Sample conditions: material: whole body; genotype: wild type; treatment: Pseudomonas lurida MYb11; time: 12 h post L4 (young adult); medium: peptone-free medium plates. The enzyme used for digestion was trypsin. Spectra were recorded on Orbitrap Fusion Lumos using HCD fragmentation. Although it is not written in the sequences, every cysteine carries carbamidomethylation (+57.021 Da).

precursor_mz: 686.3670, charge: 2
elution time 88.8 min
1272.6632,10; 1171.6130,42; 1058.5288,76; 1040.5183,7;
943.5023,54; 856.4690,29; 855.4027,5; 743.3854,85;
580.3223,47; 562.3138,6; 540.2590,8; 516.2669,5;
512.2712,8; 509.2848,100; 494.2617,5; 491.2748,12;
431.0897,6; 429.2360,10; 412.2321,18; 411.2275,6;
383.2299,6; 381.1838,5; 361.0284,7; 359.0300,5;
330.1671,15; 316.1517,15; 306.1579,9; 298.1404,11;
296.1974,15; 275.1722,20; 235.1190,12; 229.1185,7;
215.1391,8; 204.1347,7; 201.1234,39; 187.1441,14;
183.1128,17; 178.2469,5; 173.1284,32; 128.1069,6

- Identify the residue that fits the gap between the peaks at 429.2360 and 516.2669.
  Here the gap is 87.0309, a match for serine (S) with its residue mass of 87.0320.

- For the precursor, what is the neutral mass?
  Take the m/z, subtract 1.00728, multiply what remains by 2, and you get 1370.719 Da.

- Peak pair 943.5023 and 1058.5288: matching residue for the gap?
  Observed 115.0265, residue mass 115.0269, matched to aspartate (D).

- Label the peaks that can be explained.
    173.1284 a2
  183.1128 b2-H2O
  187.1441 int(TL-CO)
  201.1234 b2
  204.1347 y2
  215.1391 int(TL)
  229.1185 int(LD)
  235.1190 int(PH)
  275.1722 y3
  296.1974 b3-H2O
  298.1404 int(LDS-H2O)
  306.1579 int(APH)
  316.1517 int(LDS)
  330.1671 int(TLD)
  411.2275 b4-H2O
  412.2321 y4
  429.2360 b4
  509.2848 y5
  516.2669 b5
  580.3223 y6
  743.3854 y7
  856.4690 y8
  943.5023 y9
  1040.5183 y10-H2O
  1058.5288 y10
  1171.6130 y11
  1272.6632 y12

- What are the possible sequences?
  VTLDSLYAPHAGK (99%)